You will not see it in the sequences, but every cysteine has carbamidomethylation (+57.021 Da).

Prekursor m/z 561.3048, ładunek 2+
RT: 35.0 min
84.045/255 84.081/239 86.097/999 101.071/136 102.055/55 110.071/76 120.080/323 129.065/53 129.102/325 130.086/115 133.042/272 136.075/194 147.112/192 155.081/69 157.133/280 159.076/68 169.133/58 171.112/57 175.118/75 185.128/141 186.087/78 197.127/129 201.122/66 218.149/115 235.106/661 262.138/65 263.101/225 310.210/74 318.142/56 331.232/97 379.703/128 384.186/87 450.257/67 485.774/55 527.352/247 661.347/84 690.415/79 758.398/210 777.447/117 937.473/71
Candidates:
  LACSYPVLAK [99%]
Backbone bonds with an ion: 7 of 9
Source protein: Pyruvate kinase (PK2, Q2TSW9)
Residues: 139-148
Protein's organism: Phaeodactylum tricornutum
Residues the ladder does not order: L1-A2, P6-V7
What each peak is:
147.112 y1+
218.149 y2+
331.232 y3+
527.352 y5+
690.415 y6+
777.447 y7+
937.473 y8+
185.128 b2+
129.102 y1-H2O+
130.086 y1-NH3+
201.122 y2-NH3+
157.133 a2+
169.133 PV-CO internal
197.127 PV internal
310.210 PVL internal
84.081 immonium K-NH3
86.097 immonium L/I
133.042 immonium C(cam)
136.075 immonium Y

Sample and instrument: Taxonomy: Phaeodactylum tricornutum. Recorded for this sample: material: cells. Digestion enzyme: trypsin. The mass spectrometer was Q Exactive Plus.